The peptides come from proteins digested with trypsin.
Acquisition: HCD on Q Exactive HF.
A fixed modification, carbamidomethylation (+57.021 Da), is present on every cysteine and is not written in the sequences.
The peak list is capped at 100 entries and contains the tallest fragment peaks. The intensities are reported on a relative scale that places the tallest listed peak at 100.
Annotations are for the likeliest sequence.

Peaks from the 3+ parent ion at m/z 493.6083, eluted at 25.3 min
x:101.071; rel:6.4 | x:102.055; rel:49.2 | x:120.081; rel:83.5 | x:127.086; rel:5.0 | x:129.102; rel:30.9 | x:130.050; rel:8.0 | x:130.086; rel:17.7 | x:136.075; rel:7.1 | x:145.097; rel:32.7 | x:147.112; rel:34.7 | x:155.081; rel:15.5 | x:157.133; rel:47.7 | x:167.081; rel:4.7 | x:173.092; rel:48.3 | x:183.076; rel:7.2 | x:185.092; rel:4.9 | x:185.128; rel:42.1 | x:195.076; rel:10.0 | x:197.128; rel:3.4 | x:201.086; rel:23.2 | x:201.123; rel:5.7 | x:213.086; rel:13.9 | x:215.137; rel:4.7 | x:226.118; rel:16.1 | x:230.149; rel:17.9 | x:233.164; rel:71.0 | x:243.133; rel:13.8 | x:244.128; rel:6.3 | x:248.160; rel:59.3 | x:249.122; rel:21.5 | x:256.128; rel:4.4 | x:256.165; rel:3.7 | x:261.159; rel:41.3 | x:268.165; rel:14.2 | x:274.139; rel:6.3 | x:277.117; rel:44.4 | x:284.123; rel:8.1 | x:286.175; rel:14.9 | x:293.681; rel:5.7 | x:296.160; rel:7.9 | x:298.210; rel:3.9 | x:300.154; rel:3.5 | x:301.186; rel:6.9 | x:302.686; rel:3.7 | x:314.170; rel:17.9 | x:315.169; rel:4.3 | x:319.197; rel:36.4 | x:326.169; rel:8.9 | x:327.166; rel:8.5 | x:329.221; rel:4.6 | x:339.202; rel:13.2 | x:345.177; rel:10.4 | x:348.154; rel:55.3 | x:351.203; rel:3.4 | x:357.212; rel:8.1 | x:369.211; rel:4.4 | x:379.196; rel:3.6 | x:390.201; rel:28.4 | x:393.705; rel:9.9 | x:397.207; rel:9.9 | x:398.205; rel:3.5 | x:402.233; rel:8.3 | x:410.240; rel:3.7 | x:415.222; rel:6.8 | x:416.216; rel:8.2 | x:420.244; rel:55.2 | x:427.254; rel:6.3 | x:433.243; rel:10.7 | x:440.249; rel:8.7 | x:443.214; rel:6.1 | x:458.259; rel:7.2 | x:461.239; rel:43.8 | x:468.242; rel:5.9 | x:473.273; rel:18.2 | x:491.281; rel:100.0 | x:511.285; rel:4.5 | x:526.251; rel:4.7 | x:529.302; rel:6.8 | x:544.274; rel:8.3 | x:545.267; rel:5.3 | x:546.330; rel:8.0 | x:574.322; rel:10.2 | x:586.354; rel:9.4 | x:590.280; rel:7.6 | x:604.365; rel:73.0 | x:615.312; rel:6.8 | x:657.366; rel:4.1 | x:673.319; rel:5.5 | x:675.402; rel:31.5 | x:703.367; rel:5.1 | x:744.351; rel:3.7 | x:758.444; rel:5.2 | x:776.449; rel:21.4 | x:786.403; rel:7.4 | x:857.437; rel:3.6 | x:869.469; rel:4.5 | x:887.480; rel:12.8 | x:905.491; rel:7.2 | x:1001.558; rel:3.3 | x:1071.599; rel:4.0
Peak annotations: imm. E 102.055; imm. F 120.081; y1-H2O 129.102; y1-NH3 130.086; internal TA-CO 145.097; y1 147.112; internal TA-H2O 155.081; internal AL-CO 157.133; internal TA 173.092; internal EA-H2O 183.076; internal AL 185.128; internal EA 201.086; internal LE-CO 215.137; internal ATA-H2O 226.118; y2-H2O 230.149; a2 233.164; internal LE 243.133; internal ATA 244.128; y2 248.160; internal FE-CO 249.122; internal TAT-H2O 256.128; internal ALA 256.165; b2 261.159; internal TAL-H2O 268.165; internal TAT 274.139; internal FE 277.117; internal TAL 286.175; y6-H2O^2 293.681; internal EAL-H2O 296.160; y3-H2O 301.186; y6^2 302.686; internal EAL 314.170; y3 319.197; internal ATAT 345.177; internal FEA 348.154; internal TALA 357.212; b3 390.201; y4-H2O 402.233; y4 420.244; a4 433.243; internal EALE 443.214; b4 461.239; y5-H2O 473.273; y5 491.281; a5 546.330; b5 574.322; y6-H2O 586.354; y6 604.365; y7 675.402; b6 703.367; y8-H2O 758.444; y8 776.449; b7-H2O 786.403; b8-H2O 857.437; y9-H2O 887.480; y9 905.491; y11-H2O 1071.599
Putative peptide: IFEALETALATATK
Posterior probability: 99%
Modified residues: none
Molecular formula: C67H111N15O22
Error: +0.2 ppm
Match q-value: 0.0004
Measured neutral mass: 1477.803 Da
Residues whose order the peaks leave open: I1-F2